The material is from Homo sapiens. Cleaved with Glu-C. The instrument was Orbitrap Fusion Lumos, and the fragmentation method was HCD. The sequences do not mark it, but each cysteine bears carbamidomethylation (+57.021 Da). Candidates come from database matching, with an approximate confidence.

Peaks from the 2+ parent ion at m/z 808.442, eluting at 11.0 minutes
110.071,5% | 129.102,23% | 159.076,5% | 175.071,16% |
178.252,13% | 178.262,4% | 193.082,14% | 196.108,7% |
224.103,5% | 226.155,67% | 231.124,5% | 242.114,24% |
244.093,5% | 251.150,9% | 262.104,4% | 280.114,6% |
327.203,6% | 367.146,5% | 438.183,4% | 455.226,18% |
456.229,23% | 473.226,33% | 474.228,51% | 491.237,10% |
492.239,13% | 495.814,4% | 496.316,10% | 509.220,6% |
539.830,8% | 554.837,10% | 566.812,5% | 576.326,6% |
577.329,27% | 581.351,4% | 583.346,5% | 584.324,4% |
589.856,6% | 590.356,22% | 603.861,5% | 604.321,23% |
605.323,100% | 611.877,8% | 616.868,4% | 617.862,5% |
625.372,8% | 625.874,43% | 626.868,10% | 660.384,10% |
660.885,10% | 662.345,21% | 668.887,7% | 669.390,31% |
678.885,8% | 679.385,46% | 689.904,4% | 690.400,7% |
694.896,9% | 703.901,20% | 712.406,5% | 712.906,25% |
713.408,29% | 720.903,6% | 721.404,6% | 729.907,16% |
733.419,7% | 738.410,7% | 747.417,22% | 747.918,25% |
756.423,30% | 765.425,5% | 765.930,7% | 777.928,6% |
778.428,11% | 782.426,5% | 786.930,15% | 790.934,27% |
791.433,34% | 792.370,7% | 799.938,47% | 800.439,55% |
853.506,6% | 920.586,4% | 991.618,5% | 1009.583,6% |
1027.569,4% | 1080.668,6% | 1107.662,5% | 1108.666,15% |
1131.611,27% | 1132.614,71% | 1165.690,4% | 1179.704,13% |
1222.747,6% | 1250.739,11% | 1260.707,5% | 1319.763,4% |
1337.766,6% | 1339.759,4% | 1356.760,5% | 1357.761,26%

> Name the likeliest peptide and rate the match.
GTTPKPKRAAVAASSSS
Probability: 99%

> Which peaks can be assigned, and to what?
y2 193.08
y3 280.11
y4 367.15
y5 438.18
y6 509.22
y12 1131.61
y14 1356.76
y14^2+ 678.89
b2 159.08
b11 1107.66
b12^2+ 589.86
b13^2+ 625.37
b14^2+ 668.89
b15^2+ 712.41
y2-18 175.07
y3-18 262.10
b3-18 242.11

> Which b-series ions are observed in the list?
b2, b11, b12, b13, b14 and b15.

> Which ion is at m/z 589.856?
The peak at m/z 589.856 is the ion b12^2+, which here means the first 12 residues (GTTPKPKRAAVA), charge 2+.